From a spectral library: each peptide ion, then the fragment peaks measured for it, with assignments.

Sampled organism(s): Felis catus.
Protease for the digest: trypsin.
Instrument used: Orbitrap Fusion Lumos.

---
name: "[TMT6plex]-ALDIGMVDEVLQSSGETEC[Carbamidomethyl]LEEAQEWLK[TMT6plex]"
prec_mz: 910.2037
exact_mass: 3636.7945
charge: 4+
mass: [102.055, 104.053, 137.593, 155.087, 155.515, 159.091, 169.710, 178.241, 194.842, 199.017, 215.102, 230.169, 245.076, 306.818, 344.144, 347.557, 366.945, 376.275, 385.152, 403.162, 415.736, 439.074, 465.270, 489.358, 529.317, 587.806, 642.401, 675.437, 699.423, 804.479, 830.462, 929.529, 932.539, 1003.570, 1044.555, 1132.605, 1173.598, 1244.643, 1272.670, 1273.674, 1385.761, 1924.629]
h: [10, 8, 6, 6, 7, 11, 7, 9, 7, 8, 13, 13, 28, 8, 28, 8, 9, 98, 9, 17, 15, 10, 22, 71, 28, 13, 25, 60, 54, 31, 100, 36, 16, 17, 35, 10, 63, 10, 16, 20, 16, 9]
ann: ["immonium E", "immonium M", null, null, null, "immonium W", null, null, null, null, "internal VD", "tag ion", "internal DE", null, "internal VDE", null, null, "y1", "internal EC[Carbamidomethyl]L-H2O", "internal EC[Carbamidomethyl]L", null, null, null, "y2", "b3", null, "b4", "y3", "b5", "y4", "b6", "b7", "y5", "y6", "b8", null, "b9", "y8-NH3", "b10", "b10 isotope", "b11", null]
Probability: 0.99

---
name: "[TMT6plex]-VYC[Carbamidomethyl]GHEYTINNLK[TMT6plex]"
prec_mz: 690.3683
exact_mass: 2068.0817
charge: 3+
mass: [110.071, 133.043, 136.075, 167.092, 230.169, 246.126, 265.117, 301.243, 329.238, 376.274, 409.711, 423.709, 474.232, 488.230, 489.358, 492.300, 499.341, 504.246, 546.759, 555.763, 561.322, 569.761, 586.371, 597.282, 598.272, 602.273, 603.401, 606.286, 611.279, 620.284, 639.803, 645.337, 652.330, 653.825, 657.902, 658.404, 678.687, 684.692, 700.416, 703.452, 709.351, 715.372, 716.374, 717.442, 728.410, 733.848, 780.353, 813.500, 818.411, 830.526, 846.409, 879.416, 931.571, 947.460, 955.956, 957.465, 975.449, 1077.611, 1094.637, 1157.674, 1158.673, 1161.671, 1222.683, 1223.672]
h: [26, 3, 3, 4, 25, 3, 3, 3, 9, 33, 77, 53, 19, 70, 15, 7, 3, 3, 3, 9, 3, 22, 3, 5, 9, 4, 18, 4, 48, 7, 3, 3, 10, 4, 6, 100, 3, 5, 6, 4, 32, 4, 6, 34, 6, 4, 4, 3, 6, 16, 12, 3, 13, 3, 5, 5, 8, 3, 9, 3, 7, 3, 4, 5]
ann: ["immonium H", "immonium C(cam)", "immonium Y", null, "tag ion", null, "internal YT", "a1", "b1", "y1", null, "b5++", null, "b6++", "y2", "b2", null, null, null, null, null, "b7++", "y3-NH3", null, null, null, "y3", null, "b8-H2O++", "b8++", null, null, "b3", null, null, null, null, "precursor-NH3+++", "y4-NH3", null, "b4", null, null, "y4", null, "b10++", null, "y5-NH3", "a5", "y5", "b5", null, "y6", "a6", null, null, "b6", "y7-NH3", "y7", null, null, null, null, "y8"]
Probability: 0.99